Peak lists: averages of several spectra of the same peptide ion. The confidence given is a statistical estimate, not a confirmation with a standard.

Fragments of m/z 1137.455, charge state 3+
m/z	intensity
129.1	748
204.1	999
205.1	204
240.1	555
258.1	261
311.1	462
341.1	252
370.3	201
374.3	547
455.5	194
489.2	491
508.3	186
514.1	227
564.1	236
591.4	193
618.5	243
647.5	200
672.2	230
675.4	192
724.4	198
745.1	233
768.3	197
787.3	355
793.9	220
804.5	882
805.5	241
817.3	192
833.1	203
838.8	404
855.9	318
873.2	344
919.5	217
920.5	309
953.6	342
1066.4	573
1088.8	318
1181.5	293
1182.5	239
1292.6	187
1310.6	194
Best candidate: EQASGGGGNNNNTNNEGGQDGGAEDFDGEEDGIGK (0.90)
Mods: none
Elemental formula: C131H196N44O64
Calculated monoisotopic mass: 3409.3435 Da
Cleavages seen: 10 of 34
Residues the ladder does not order: E1-Q2, A3-A23, G28-E29, G32-I33, G34-K35
Peak identities: 129.1 y1-H2O, 204.1 y2, 240.1 b2-H2O, 258.1 b2, 311.1 b3-H2O, 374.3 y4, 489.2 y5, 591.4 y11²⁺, 618.5 y6, 787.3 y8-NH3, 804.5 y8, 805.5 y8 M+1, 919.5 y9, 1066.4 y10, 1181.5 y11, 1182.5 y11 M+1, 1292.6 y12-H2O, 1310.6 y12

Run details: Sample from Zea mays. Fragmentation type: HCD. Fragment tolerance: 0.5 m/z.